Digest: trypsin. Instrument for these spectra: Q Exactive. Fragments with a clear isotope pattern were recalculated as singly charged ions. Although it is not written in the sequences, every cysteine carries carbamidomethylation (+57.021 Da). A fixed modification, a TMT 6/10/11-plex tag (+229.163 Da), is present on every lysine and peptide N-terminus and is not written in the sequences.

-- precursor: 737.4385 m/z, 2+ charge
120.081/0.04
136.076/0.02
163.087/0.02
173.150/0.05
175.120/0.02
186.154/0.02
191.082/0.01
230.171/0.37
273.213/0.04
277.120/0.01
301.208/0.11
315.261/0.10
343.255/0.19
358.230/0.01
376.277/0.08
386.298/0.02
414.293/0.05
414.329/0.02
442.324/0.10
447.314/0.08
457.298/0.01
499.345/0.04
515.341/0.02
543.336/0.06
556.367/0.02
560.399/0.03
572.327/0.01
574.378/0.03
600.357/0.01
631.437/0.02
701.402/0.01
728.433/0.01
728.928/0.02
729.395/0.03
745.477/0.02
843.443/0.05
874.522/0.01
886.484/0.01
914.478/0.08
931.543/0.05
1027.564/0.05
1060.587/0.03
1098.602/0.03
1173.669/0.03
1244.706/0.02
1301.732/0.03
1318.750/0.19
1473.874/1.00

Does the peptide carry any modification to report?
None.

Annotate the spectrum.
y1 376.277 | y2 447.314 | y3 560.399 | y4 631.437 | y5 745.477 | y6 874.522 | y7 931.543 | y8 1060.587 | y9 1173.669 | b1 301.208 | b2 414.293 | b3 543.336 | b4 600.357 | b5 729.395 | b6 843.443 | b7 914.478 | b8 1027.564 | b9 1098.602 | a1 273.213 | a2 386.298 | a3 515.341 | a5 701.402 | a7 886.484 | precursor-H2O^2 728.433 | precursor-NH3^2 728.928 | precursor 1473.874 | intact tag 230.171

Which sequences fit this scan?
ALEGENAIAK, confident

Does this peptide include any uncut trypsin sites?
None present.

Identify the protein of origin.
Nucleoside diphosphate kinase (ndk, Q0K958), residues 76 to 85.

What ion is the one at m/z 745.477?
m/z 745.477 is assigned as y5, that is, the last 5 residues (NAIAK), charge 1+.

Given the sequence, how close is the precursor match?
Theoretical m/z = 737.4375, thus error = +1.4 ppm.